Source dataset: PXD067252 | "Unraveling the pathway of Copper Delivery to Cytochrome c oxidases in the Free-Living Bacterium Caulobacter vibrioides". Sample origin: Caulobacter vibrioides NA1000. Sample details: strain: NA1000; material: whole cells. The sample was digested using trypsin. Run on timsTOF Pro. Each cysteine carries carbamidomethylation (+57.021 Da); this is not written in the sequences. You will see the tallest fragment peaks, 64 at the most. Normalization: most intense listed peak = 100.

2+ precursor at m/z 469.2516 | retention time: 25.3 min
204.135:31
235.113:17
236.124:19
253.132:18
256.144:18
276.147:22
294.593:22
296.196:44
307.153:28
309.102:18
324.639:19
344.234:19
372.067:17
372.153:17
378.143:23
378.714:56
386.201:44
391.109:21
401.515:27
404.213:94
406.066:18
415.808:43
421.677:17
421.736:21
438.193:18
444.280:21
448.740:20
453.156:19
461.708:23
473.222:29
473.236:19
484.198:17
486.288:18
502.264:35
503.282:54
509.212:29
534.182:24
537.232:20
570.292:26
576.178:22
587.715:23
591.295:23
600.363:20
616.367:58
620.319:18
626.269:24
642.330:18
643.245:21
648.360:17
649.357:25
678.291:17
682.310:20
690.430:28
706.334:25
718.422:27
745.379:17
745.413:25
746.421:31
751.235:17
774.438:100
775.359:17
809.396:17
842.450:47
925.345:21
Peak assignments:
m/z 204.135: y2 +GK
m/z 404.213: y4 +AE
m/z 503.282: y5 +V
m/z 616.367: y6 +L
m/z 774.438: y8 +GT
m/z 386.201: y4-H2O
m/z 378.714: y8-H2O²⁺
Best hit: YGTLVAEGK
Posterior probability: 0.99
Close rivals: none in contention
Molecular formula: C42H68N10O14 | Monoisotopic mass: 936.4916 Da | Backbone bonds with an ion: 5 of 8 | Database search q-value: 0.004 | Organism: Caulobacter vibrioides